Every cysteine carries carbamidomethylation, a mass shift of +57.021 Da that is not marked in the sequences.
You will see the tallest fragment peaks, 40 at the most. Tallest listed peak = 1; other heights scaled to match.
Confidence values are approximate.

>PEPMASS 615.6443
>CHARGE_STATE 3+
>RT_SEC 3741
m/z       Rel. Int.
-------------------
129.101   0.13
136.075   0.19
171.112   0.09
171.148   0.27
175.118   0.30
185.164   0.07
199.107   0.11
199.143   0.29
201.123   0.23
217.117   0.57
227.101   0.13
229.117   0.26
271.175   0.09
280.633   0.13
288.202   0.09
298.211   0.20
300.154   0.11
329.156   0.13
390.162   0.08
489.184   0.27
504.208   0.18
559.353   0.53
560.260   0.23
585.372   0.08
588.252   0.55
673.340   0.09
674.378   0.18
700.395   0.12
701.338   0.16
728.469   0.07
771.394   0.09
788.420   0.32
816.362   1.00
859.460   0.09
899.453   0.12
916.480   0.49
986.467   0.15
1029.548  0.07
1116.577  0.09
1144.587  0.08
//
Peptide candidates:
1. RGDCVIDIGANDGTLLR [99%]
Mods: only the fixed ones
Theoretical neutral mass: 1843.9210 Da
Precursor mass error: -5.4 ppm
Explained intensity: 66%
Bond coverage: 12 of 16
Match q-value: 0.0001
Protein match: C-methyltransferase (NITMOv2_3502, A0A0K2GGB2)
Protein positions: 107-123
Protein's organism: Nitrospira moscoviensis
Residues the ladder does not order: R1-D3, G13-L15
What each peak is:
mz,ion
175.118,y1
288.202,y2
559.353,y5
674.378,y6
788.420,y7
859.460,y8
916.480,y9
1144.587,y11
329.156,b3
489.184,b4
588.252,b5
701.338,b6
816.362,b7
986.467,b9
271.175,y2-17
771.394,y7-17
899.453,y9-17
560.260,a5
673.340,a6
171.112,int. IG
201.123,int. ID-28
229.117,int. ID

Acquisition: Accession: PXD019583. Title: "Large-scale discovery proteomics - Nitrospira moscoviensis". Species sampled: Nitrospira moscoviensis. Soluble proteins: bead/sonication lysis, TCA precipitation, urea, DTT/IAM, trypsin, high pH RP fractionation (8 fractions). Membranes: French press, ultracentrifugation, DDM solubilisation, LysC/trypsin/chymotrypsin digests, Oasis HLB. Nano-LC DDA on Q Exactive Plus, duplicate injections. Recorded for this sample: run type: fraction series; strain: M-1; genome: NZ_CP011801.1; material: cells; medium: NOB mineral salts medium with nitrite; setting: membrane bioreactor, steady state; extract: soluble protein fraction, high pH reversed-phase fractionated; fraction: high pH fraction 4. The protease used was trypsin.